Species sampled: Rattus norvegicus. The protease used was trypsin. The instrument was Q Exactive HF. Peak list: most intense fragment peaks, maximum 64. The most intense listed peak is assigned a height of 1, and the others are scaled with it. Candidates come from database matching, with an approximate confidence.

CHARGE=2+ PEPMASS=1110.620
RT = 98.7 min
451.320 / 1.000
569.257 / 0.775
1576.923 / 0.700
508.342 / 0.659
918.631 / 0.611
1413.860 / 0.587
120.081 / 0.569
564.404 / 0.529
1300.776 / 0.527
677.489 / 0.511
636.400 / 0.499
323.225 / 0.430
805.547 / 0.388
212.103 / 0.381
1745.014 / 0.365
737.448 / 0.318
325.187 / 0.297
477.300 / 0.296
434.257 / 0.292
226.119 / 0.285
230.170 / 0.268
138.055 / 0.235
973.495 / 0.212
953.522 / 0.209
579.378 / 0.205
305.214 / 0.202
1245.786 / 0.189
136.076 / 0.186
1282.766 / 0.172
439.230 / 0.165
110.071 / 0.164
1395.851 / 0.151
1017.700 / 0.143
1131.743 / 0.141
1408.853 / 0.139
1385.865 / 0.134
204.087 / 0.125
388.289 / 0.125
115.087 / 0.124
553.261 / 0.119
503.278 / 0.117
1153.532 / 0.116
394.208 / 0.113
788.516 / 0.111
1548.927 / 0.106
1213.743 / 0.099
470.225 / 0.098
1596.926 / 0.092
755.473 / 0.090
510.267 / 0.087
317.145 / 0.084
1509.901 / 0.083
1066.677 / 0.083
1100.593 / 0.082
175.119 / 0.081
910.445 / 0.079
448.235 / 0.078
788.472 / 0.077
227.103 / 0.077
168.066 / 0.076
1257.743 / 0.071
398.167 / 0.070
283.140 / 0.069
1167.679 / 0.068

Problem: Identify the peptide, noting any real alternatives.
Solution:
- NAPNLNSTYNNVLQLIK[+304.2071] (99%)

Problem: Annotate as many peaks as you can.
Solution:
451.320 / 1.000 y(1)
569.257 / 0.775 ?
1576.923 / 0.700 ?
508.342 / 0.659 ?
918.631 / 0.611 y(5)
1413.860 / 0.587 ?
120.081 / 0.569 ?
564.404 / 0.529 y(2)
1300.776 / 0.527 ?
677.489 / 0.511 y(3)
636.400 / 0.499 ?
323.225 / 0.430 ?
805.547 / 0.388 y(4)
212.103 / 0.381 ?
1745.014 / 0.365 ?
737.448 / 0.318 ?
325.187 / 0.297 int PNL
477.300 / 0.296 ?
434.257 / 0.292 ?
226.119 / 0.285 ?
230.170 / 0.268 ?
138.055 / 0.235 ?
973.495 / 0.212 ?
953.522 / 0.209 ?
579.378 / 0.205 ?
305.214 / 0.202 intact tag
1245.786 / 0.189 y(8)
136.076 / 0.186 Y immonium
1282.766 / 0.172 ?
439.230 / 0.165 int PNLN
110.071 / 0.164 ?
1395.851 / 0.151 ?
1017.700 / 0.143 y(6)
1131.743 / 0.141 y(7)
1408.853 / 0.139 y(9)
1385.865 / 0.134 ?
204.087 / 0.125 ?
388.289 / 0.125 ?
115.087 / 0.124 ?
553.261 / 0.119 ?
503.278 / 0.117 ?
1153.532 / 0.116 ?
394.208 / 0.113 ?
788.516 / 0.111 y(4)-NH3
1548.927 / 0.106 ?
1213.743 / 0.099 ?
470.225 / 0.098 ?
1596.926 / 0.092 y(11)
755.473 / 0.090 ?
510.267 / 0.087 b(5)
317.145 / 0.084 ?
1509.901 / 0.083 y(10)
1066.677 / 0.083 ?
1100.593 / 0.082 ?
175.119 / 0.081 ?
910.445 / 0.079 ?
448.235 / 0.078 ?
788.472 / 0.077 ?
227.103 / 0.077 ?
168.066 / 0.076 ?
1257.743 / 0.071 ?
398.167 / 0.070 ?
283.140 / 0.069 b(3)
1167.679 / 0.068 ?

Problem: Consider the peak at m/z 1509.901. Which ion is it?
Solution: mz=1509.901; ion=y(10); description=the last 10 residues (TYNNVLQLIK), charge 1+